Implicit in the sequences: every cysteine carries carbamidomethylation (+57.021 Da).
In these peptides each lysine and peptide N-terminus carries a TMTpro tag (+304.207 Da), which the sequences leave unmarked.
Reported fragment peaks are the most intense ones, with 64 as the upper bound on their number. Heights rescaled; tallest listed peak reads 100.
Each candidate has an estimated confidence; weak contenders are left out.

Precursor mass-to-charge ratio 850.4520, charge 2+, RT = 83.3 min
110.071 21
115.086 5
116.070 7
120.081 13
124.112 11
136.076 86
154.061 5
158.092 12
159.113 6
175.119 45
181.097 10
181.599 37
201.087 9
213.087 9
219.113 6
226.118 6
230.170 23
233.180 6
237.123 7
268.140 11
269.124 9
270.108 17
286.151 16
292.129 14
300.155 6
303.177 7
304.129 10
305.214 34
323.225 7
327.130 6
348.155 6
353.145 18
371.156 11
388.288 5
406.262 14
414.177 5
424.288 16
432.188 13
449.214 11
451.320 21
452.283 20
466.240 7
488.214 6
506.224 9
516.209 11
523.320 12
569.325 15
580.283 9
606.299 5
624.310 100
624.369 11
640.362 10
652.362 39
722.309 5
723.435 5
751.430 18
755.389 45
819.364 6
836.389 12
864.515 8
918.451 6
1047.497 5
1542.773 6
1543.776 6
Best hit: FAEVLPDGTYQR (firm, 99%)
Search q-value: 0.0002; Protein match: Peroxisomal acyl-coenzyme A oxidase 2 (Acox2, Q9QXD1); Residues: 271-282; Order not fixed by the main ion series: P6-D7, G8-T9
Assigned peaks: 175.119 = y1 | 303.177 = y2 | 466.240 = y3 | 624.310 = y5 | 836.389 = y7 | 452.283 = b1 | 523.320 = b2 | 652.362 = b3 | 751.430 = b4 | 864.515 = b5 | 158.092 = y1-NH3 | 286.151 = y2-NH3 | 449.214 = y3-NH3 | 606.299 = y5-H2O | 722.309 = y6-NH3 | 819.364 = y7-NH3 | 424.288 = a1 | 624.369 = a3 | 723.435 = a4 | 201.087 = int AE | 213.087 = int PD | 270.108 = int PDG | 292.129 = int YQ | 300.155 = int AEV | 371.156 = int PDGT | 120.081 = Imm-F | 136.076 = Imm-Y | 305.214 = cleaved tag

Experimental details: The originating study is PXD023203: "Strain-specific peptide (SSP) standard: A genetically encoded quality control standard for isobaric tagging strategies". Taxon: Mus musculus. The digestion used trypsin. Fragmentation was carried out by HCD, with Orbitrap Eclipse as the instrument.